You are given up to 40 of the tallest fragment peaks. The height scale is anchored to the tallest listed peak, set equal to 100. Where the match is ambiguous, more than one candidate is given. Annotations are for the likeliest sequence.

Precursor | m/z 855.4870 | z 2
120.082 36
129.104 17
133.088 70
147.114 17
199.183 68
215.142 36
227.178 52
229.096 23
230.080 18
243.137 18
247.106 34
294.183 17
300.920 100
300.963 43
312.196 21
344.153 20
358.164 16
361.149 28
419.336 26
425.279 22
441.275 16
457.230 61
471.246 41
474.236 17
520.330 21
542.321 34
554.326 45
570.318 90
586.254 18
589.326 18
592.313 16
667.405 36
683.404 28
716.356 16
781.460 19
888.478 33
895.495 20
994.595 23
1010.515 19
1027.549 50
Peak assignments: 247.106 (y2) | 361.149 (y3) | 474.236 (y4) | 716.356 (y6) | 1027.549 (y9) | 227.178 (b2) | 471.246 (b4) | 570.318 (b5) | 683.404 (b6) | 994.595 (b9) | 229.096 (y2-H2O) | 230.080 (y2-NH3) | 586.254 (y5-NH3) | 1010.515 (y9-NH3) | 199.183 (a2) | 542.321 (a5) | 294.183 (int. LPT-H2O) | 312.196 (int. LPT) | 358.164 (int. IED) | 425.279 (int. LPTL) | 457.230 (int. IEDV) | 554.326 (int. PTLIE) | 667.405 (int. PTLIEL)
Assignment: IIEDVLPTLIELNNN
How sure: good, 90%
Runners-up: none
Modified residues: none | Elemental formula: C76H128N18O26 | Intensity explained: 60% | Protein: PTS maltose transporter subunit IIBC (CKN69_07185, A0A2R8A3U3) | Protein positions: 79-93 | Observed mass: 1708.959 Da | Residues whose order the peaks leave open: E3-D4, P7-L9, I10-E11

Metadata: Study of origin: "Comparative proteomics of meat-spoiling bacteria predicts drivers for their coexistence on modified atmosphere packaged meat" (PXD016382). Sample details: material: bacterial cells; medium: meat simulation medium; time: exponential growth phase. Proteolysis: trypsin. Spectra from Q Exactive HF-X, fragmentation method HCD.